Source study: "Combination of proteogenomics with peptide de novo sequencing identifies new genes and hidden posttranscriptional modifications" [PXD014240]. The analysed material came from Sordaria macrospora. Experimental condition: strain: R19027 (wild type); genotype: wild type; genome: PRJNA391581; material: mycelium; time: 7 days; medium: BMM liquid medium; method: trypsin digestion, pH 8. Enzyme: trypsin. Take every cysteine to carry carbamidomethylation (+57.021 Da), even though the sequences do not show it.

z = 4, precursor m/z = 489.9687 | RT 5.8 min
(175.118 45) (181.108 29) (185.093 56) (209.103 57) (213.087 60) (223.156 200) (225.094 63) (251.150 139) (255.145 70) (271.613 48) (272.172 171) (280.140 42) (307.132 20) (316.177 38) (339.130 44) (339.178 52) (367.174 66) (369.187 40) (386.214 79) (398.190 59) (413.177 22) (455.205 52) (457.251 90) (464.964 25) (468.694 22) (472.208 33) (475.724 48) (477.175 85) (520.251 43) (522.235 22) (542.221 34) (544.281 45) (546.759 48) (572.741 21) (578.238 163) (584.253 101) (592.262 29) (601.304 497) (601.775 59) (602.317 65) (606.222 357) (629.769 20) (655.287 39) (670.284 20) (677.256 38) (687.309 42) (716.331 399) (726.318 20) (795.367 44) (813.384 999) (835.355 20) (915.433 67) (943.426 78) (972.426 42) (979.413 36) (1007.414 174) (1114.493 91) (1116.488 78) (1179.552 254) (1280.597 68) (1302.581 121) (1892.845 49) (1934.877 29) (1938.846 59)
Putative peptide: HIM[Oxidation]GEATSAAHPDGSANPR plus a sodium ion in place of a proton (+21.982 Da), site not determined
How sure: fairly confident, 90%
Protein's organism: Sordaria macrospora
Fragment ions: {"y(8)+": 813.384, "y(6)+": 601.304, "y(7)+": 716.331, "b(5)+": 606.222, "y(12)+": 1179.552, "a(2)+": 223.156, "b(10)+": 1007.414, "y(2)+": 272.172, "a(5)+": 578.238, "b(2)+": 251.150, "y(4)+": 457.251, "y(3)+": 386.214, "b(10)-CH4SO+": 943.426, "y(2)-NH3+": 255.145, "y(13)+": 1280.597, "int SAAH": 367.174, "int PD": 213.087, "b(3)+": 398.190, "int AH": 209.103, "int PD-CO": 185.093, "b(4)+": 455.205, "y(9)++": 475.724, "y(11)++": 546.759, "y(5)+": 544.281, "y(1)+": 175.118, "y(8)-H2O+": 795.367, "int AAH": 280.140, "y(3)-NH3+": 369.187, "b(6)+": 677.256, "int PDGSAN": 542.221, "int AH-CO": 181.108, "b(9)++": 468.694, "b(11)++": 572.741}